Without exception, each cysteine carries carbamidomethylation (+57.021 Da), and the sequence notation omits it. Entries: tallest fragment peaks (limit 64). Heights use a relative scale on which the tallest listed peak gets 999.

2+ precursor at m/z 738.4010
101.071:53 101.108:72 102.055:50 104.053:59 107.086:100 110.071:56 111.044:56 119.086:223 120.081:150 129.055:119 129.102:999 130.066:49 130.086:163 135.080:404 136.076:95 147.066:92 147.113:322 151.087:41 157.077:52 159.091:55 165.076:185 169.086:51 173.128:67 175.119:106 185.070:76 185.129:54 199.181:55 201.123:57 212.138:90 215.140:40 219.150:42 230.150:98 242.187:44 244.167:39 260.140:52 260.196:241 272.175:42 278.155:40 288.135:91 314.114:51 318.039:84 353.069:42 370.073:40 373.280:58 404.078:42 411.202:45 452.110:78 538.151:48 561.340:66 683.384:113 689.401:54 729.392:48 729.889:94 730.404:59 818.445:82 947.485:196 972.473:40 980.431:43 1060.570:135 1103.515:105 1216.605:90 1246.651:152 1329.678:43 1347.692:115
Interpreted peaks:
147.113: y1 +K
260.196: y2 +L
373.280: y3 +I
561.340: y5 +GM
689.401: y6 +Q
818.445: y7 +E
947.485: y8 +E
1060.570: y9 +L
1246.651: y10 +W
1347.692: y11 +T
230.150: b2 +KT
972.473: b8
1103.515: b9 +M
1216.605: b10 +I
1329.678: b11 +L
129.102: y1-H2O
130.086: y1-NH3
242.187: y2-H2O
212.138: b2-H2O
101.108: a1
729.392: p-H2O++
729.889: p-NH3++
101.071: immonium Q
102.055: immonium E
104.053: immonium M
159.091: immonium W
Potential peptides:
#1 KTWLEEQGMILK: 0.99
Molecular formula: C67H110N16O19S
Precursor mass error: +1.4 ppm
Species: Homo sapiens
Order not fixed by the main ion series: none

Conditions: The sample analysed here came from Homo sapiens. Sample details: strain: primary erythroid progenitor (CFU-E) cells; material: whole cell lysate; clinical group: healthy donor; treatment: unstimulated, growth factor deprived; method: label-free LC-MS/MS, Q Exactive. Cleaved with trypsin. Fragmentation method: HCD.